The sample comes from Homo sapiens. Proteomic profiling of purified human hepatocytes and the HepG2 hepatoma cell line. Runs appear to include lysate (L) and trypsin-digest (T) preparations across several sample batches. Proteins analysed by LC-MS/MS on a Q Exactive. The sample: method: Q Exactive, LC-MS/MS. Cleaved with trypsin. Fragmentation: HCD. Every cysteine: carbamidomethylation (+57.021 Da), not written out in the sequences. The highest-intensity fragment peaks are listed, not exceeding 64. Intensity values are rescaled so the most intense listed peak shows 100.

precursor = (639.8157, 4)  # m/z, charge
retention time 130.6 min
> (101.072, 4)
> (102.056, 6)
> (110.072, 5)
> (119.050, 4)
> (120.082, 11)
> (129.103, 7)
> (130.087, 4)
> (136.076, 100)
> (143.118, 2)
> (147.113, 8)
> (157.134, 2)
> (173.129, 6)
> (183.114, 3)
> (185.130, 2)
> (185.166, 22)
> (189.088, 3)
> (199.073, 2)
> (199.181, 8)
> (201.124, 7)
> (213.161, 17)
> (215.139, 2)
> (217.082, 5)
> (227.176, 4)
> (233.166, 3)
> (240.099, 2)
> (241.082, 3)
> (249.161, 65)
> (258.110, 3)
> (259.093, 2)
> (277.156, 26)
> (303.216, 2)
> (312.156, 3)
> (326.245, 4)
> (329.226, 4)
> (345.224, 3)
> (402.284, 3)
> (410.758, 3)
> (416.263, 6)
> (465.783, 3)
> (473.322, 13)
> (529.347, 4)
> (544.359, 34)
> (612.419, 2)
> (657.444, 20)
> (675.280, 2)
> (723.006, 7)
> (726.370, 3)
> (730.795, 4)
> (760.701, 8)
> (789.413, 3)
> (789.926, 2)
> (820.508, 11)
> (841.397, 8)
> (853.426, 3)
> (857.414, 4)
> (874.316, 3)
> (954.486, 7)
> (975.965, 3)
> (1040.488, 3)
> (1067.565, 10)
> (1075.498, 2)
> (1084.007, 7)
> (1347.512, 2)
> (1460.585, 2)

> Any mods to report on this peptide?
None to report.

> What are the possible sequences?
YLLSEEEDHFSEEQYLAAVRK, probability 99%

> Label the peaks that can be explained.
101.072 is imm(Q); 102.056 is imm(E); 110.072 is imm(H); 120.082 is imm(F); 129.103 is y1-H2O; 130.087 is y1-NH3; 136.076 is imm(Y); 147.113 is y1; 157.134 is int. LA-CO; 173.129 is int. LS-CO; 183.114 is int. LS-H2O; 185.130 is int. LA; 189.088 is int. SE-CO; 199.073 is int. SE-H2O; 199.181 is int. LL-CO; 201.124 is int. LS; 217.082 is int. SE; 227.176 is int. LL; 240.099 is int. EQ-H2O; 241.082 is int. EE-H2O; 249.161 is a2; 258.110 is int. EQ; 259.093 is int. EE; 277.156 is b2; 303.216 is y2; 329.226 is y6 2+; 402.284 is y3; 410.758 is y7 2+; 473.322 is y4; 544.359 is y5; 657.444 is y6; 723.006 is y18 3+; 760.701 is y19 3+; 789.413 is y13 2+; 820.508 is y7; 975.965 is y16 2+; 1040.488 is y17 2+; 1075.498 is y18-NH3 2+; 1084.007 is y18 2+

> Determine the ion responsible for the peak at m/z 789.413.
mz=789.413; ion=y13 2+; description=the last 13 residues (HFSEEQYLAAVRK), charge 2+

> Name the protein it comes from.
Dihydroxyacetone phosphate acyltransferase (GNPAT, O15228), residues 586 to 606.